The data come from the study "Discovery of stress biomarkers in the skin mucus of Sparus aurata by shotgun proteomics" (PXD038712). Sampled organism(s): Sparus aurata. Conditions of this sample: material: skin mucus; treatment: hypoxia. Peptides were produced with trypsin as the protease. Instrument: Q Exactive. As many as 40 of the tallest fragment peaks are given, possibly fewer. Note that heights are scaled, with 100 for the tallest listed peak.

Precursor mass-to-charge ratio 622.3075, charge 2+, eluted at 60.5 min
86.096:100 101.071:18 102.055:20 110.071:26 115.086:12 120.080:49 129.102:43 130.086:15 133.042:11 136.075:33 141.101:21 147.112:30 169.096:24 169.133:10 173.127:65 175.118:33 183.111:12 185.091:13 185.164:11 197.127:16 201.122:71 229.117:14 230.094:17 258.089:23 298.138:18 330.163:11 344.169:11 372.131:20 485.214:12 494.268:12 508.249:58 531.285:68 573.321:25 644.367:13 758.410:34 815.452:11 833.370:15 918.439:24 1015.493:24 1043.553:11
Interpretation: DLPC[Carbamidomethyl]NLPTTGR
Match confidence: 99%
Runners-up: nothing close
Elemental formula: C51H86N16O18S | Monoisotopic mass: 1242.6027 Da | Error: -1.8 ppm | From protein: non-specific serine/threonine protein kinase (zmp:0000000881, A0A671Y3S1) | Protein's organism: Sparus aurata | Residues the ladder does not order: D1-L2, P7-G10
Explained peaks:
imm L/I: 86.10
a(2): 201.12
y(5): 531.29
y(9)++: 508.25
y(7): 758.41
y(1): 175.12
y(9): 1015.49
y(8): 918.44
internal PC[Carbamidomethyl]: 258.09
internal PC[Carbamidomethyl]N: 372.13
internal PC[Carbamidomethyl]-CO: 230.09
b(2): 229.12
y(6): 644.37
internal LPC[Carbamidomethyl]N: 485.21
imm C(cam): 133.04